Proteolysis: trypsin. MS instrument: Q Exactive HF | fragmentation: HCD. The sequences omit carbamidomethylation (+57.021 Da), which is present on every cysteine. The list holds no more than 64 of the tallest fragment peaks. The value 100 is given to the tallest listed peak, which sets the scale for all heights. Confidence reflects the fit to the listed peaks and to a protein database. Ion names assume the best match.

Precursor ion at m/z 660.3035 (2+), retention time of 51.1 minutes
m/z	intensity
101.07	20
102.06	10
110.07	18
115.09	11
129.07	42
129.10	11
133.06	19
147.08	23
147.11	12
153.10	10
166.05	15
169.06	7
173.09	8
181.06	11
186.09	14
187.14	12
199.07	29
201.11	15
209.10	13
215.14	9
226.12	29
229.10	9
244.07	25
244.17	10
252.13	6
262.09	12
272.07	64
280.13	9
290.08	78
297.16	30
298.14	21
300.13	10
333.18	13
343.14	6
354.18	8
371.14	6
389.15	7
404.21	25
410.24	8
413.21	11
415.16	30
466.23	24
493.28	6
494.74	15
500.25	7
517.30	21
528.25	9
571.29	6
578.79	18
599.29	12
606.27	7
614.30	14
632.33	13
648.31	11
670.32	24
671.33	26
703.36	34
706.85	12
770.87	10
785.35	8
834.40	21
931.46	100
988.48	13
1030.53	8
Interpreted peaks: 101.07 [int(AG-CO)]; 102.06 [a1]; 129.07 [int(AG)]; 129.10 [y1-H2O]; 147.11 [y1]; 262.09 [a2]; 272.07 [b2-H2O]; 290.08 [b2]; 333.18 [y3]; 371.14 [b3-H2O]; 389.15 [b3]; 404.21 [y4]; 415.16 [int(PMAD)]; 466.23 [y9++]; 517.30 [y5]; 528.25 [int(PMADL)]; 599.29 [int(PMADLA)]; 632.33 [y6]; 703.36 [y7]; 834.40 [y8]; 931.46 [y9]; 1030.53 [y10]
Assignment: ECVPMADLAGEK (prob. 0.99)
Formula: C54H90N14O20S2; Theoretical neutral mass: 1318.5897 Da; Error: +2.1 ppm; Explained intensity: 50%; Cleavages seen: 9 of 11; Residues the ladder does not order: E1-C2, G10-E11